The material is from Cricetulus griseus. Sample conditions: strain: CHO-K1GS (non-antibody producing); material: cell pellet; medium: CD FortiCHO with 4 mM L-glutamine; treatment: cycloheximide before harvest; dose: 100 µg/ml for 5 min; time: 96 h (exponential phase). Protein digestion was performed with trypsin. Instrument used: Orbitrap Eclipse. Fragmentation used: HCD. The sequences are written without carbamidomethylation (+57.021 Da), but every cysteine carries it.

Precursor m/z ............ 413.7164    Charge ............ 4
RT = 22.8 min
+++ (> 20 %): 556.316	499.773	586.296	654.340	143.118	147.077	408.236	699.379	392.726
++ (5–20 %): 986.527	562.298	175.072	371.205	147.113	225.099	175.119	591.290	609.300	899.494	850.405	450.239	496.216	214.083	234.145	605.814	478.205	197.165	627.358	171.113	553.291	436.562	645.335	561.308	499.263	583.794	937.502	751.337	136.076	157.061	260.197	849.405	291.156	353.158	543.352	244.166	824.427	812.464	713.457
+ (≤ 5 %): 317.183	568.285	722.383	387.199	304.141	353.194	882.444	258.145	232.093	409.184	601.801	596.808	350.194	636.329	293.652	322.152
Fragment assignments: 147.077 -> a2 | 147.113 -> y1 | 157.061 -> b2-H2O | 175.072 -> b2 | 214.083 -> b3-H2O | 232.093 -> b3 | 234.145 -> y2 | 258.145 -> internal SGL | 293.652 -> y5^2+ | 304.141 -> internal PSH-H2O | 322.152 -> internal PSH | 350.194 -> y6^2+ | 353.158 -> internal SQH | 353.194 -> y3-H2O | 371.205 -> y3 | 409.184 -> internal PSHS | 436.562 -> y12^3+ | 496.216 -> internal PSHSS | 499.263 -> y4 | 553.291 -> y10-H2O^2+ | 562.298 -> y10^2+ | 568.285 -> y5-H2O | 586.296 -> y5 | 596.808 -> y11-H2O^2+ | 605.814 -> y11^2+ | 609.300 -> internal PSHSSI | 645.335 -> y12-H2O^2+ | 654.340 -> y12^2+ | 699.379 -> y6 | 812.464 -> y7 | 899.494 -> y8 | 986.527 -> y9
Best match: SSGLPSHSSIISQHSK
P(correct): 0.99
Formula: C69H114N22O25
Mass error: +2.4 ppm
Matched intensity: 44%
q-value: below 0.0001
Protein match: 28S ribosomal protein S36, mitochondrial (Kgd4, A0A8C2MFV4)
Precursor neutral mass: 1650.836 Da
Residues whose order the peaks leave open: none